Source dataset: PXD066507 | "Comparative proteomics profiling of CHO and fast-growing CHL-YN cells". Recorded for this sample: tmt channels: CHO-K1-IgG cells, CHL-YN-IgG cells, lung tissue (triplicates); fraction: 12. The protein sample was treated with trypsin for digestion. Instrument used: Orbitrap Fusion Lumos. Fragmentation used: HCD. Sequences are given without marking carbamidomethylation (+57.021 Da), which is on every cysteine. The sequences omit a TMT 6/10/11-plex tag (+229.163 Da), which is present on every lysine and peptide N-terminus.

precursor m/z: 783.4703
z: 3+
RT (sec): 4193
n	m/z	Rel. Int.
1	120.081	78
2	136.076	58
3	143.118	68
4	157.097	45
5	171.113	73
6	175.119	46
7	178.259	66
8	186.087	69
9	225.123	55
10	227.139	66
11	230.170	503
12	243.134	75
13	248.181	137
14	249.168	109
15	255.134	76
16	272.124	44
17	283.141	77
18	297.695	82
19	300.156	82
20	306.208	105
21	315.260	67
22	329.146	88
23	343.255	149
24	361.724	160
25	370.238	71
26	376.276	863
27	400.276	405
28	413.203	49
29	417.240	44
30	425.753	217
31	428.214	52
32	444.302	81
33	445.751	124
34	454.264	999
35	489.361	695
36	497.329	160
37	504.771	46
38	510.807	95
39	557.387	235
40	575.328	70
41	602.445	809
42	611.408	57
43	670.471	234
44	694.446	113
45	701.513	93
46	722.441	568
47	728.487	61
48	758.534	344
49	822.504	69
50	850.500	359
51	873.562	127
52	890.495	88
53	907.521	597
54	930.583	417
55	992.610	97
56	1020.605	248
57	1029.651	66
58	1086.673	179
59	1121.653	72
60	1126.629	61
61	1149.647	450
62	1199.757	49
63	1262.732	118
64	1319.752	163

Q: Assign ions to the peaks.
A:
y1+	376.276
y2+	489.361
y3+	602.445
y4+	701.513
y5+	758.534
y6+	873.562
y7+	930.583
y8+	1029.651
y9+	1086.673
y10+	1199.757
b1+	343.255
b2+	400.276
b3+	497.329
b5+	722.441
b6+	850.500
b7+	907.521
b8+	1020.605
b9+	1149.647
b10+	1262.732
b11+	1319.752
b7-NH3+	890.495
a1+	315.260
a5+	694.446
a6+	822.504
a8+	992.610
a9+	1121.653
internal GL-CO	143.118
internal GV	157.097
internal GL	171.113
internal QG	186.087
internal LE-H2O	225.123
internal LE	243.134
internal VGD	272.124
internal GLE	300.156
internal GVGD	329.146
internal QGLE	428.214
whole tag	230.170

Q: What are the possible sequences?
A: LGPPQQGLELGVGDGVLLK - 0.99

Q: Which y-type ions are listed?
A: y1, y2, y3, y4, y5, y6, y7, y8, y9 and y10.

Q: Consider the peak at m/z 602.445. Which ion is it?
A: The annotation at m/z 602.445 is y3+, which stands for the last 3 residues (LLK), charge 1+.

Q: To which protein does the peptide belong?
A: DNA ligase (Lig1, A0A8C2LMD6), residues 350 to 368 (other genes whose proteins hold it: 1).